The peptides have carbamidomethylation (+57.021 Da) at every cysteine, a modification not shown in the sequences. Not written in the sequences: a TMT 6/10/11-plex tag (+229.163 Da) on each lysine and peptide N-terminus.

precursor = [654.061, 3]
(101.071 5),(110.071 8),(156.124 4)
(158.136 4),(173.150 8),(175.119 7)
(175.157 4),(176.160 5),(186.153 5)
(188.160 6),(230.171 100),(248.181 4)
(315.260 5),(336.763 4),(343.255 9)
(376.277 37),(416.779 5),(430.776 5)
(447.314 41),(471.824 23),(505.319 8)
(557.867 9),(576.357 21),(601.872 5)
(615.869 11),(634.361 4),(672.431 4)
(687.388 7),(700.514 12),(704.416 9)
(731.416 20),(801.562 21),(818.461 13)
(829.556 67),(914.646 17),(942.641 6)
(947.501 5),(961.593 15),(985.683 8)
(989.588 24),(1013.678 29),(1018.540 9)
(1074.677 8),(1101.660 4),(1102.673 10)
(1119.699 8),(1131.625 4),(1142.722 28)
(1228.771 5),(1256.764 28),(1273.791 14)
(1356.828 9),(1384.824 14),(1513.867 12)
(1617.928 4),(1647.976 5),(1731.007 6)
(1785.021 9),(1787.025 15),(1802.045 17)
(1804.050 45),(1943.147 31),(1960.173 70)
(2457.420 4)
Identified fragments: 376.277 is y1+, 447.314 is y2+, 576.357 is y3+, 704.416 is y4+, 818.461 is y5+, 947.501 is y6+, 1018.540 is y7+, 1131.625 is y8+, 1617.928 is y10+, 343.255 is b1+, 700.514 is b2+, 829.556 is b3+, 942.641 is b4+, 471.824 is b4++, 1013.678 is b5+, 1142.722 is b6+, 1256.764 is b7+, 1384.824 is b8+, 1513.867 is b9+, 687.388 is y4-NH3+, 315.260 is a1+, 801.562 is a3+, 914.646 is a4+, 985.683 is a5+, 1228.771 is a7+, 1356.828 is a8+, 1960.173 is parent+, 101.071 is immonium Q, 230.171 is tag ion
Suggested sequence: LKEIAENQEAK
Estimated confidence: 99%
Elemental formula: C78[13C]12H153N18[15N]3O26
Share of listed intensity explained: 64%
Observed mass: 1959.161 Da
Residues the ladder does not order: none

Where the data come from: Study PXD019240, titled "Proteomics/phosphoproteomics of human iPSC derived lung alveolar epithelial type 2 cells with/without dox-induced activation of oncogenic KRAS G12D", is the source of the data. The sample was taken from Homo sapiens. Sample conditions: strain: iPSC line with NKX2-1 GFP and SFTPC tdTomato reporters; material: iPSC-derived alveolar epithelial type 2 cells; genotype: doxycycline-inducible KRAS G12D in AAVS1; extract: whole proteome; tmt mix: doxycycline vs vehicle. Protein cleavage by trypsin. MS/MS acquired on Q Exactive HF-X. Peaks come from MaxQuant's processed lists, in which most multiply charged fragments are given as 1+.